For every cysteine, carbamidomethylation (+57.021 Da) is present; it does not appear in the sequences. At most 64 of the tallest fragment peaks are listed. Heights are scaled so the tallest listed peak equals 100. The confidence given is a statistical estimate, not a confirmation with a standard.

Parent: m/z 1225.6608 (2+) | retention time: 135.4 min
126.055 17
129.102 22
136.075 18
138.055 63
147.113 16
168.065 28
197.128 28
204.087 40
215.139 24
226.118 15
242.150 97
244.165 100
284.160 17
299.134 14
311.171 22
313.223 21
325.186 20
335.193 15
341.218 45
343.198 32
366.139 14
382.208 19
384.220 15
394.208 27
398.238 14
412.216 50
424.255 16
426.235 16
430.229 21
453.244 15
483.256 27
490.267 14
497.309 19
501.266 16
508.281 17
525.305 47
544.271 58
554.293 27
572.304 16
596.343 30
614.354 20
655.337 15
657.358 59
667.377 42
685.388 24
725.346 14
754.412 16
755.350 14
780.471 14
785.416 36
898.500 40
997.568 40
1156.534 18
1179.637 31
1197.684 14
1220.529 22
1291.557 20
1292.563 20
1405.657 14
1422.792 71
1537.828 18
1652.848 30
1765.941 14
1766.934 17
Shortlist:
1. GAITSIAALDDPQSIVLQLGQDPK (confidence 99%)
PTMs: none
Chemical formula: C107H180N28O37
Theoretical neutral mass: 2449.3064 Da
Mass error: +0.3 ppm
Intensity explained: 57%
Bond coverage: 16 of 23
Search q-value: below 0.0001
Peak annotations:
129.102: y(1)-H2O
147.113: y(1)
197.128: IT-H2O internal
215.139: IT internal
226.118: PQ internal
242.150: b(3)
244.165: y(2)
325.186: b(4)-H2O
343.198: b(4)
412.216: b(5)-H2O
426.235: PQSI internal
430.229: b(5)
525.305: b(6)-H2O
544.271: y(5)
596.343: b(7)-H2O
614.354: b(7)
657.358: y(6)
667.377: b(8)-H2O
685.388: b(8)
785.416: y(7)
898.500: y(8)
997.568: y(9)
1197.684: y(11)
1422.792: y(13)
1537.828: y(14)
1652.848: y(15)
1765.941: y(16)
1766.934: y(16) M+1
Looks chimeric with: GALVLGYEGWLAGYQM[Oxidation]NFETSK/2 at m/z 1225.59, with y(3) 335.193, b(4) 341.218, y(6) 725.346, y(10) 1220.529, y(11) 1291.557

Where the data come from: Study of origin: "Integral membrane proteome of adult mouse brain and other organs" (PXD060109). The sample comes from Mus musculus. The sample: genotype: wild type; material: lung; extract: integral membrane fraction (carbonate-extracted); time: adult. The proteins underwent trypsin digestion.